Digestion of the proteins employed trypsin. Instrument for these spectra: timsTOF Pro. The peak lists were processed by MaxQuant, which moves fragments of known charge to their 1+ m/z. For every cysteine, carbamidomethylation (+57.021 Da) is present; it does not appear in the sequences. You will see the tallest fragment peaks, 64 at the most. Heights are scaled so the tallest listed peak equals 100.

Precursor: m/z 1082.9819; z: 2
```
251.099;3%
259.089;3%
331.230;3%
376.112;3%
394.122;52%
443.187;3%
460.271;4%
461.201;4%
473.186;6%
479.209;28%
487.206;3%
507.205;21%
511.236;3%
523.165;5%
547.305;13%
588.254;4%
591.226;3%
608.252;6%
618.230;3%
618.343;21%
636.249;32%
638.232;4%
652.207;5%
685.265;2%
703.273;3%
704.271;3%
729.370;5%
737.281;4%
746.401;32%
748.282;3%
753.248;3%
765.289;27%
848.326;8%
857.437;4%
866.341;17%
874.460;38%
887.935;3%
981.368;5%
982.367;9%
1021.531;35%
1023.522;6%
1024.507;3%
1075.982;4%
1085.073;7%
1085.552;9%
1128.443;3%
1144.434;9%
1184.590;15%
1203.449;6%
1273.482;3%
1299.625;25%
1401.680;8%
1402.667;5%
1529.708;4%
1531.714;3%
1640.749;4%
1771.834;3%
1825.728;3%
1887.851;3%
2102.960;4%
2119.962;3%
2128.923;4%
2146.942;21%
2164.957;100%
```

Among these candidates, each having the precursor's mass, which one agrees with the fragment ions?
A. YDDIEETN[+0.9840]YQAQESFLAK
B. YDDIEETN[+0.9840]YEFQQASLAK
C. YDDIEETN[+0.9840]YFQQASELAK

YDDIEETN[+0.9840]YFQQASELAK, listed as C. A count of matched b and y ions gives 13 for A, 14 for B and 18 for C.

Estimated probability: 99%
Identified fragments: 331.230 y3, 460.271 y4, 547.305 y5, 618.343 y6, 746.401 y7, 874.460 y8, 1021.531 y9, 1184.590 y10, 1299.625 y11, 1529.708 y13, 1771.834 y15, 394.122 b3, 507.205 b4, 636.249 b5, 765.289 b6, 866.341 b7, 981.368 b8, 1144.434 b9, 729.370 y7-NH3, 857.437 y8-NH3, 1640.749 y14-H2O, 376.112 b3-H2O, 618.230 b5-H2O, 848.326 b7-H2O, 1273.482 b10-H2O, 251.099 a2, 479.209 a4, 608.252 a5, 2164.957 precursor, 473.186 internal-DDIE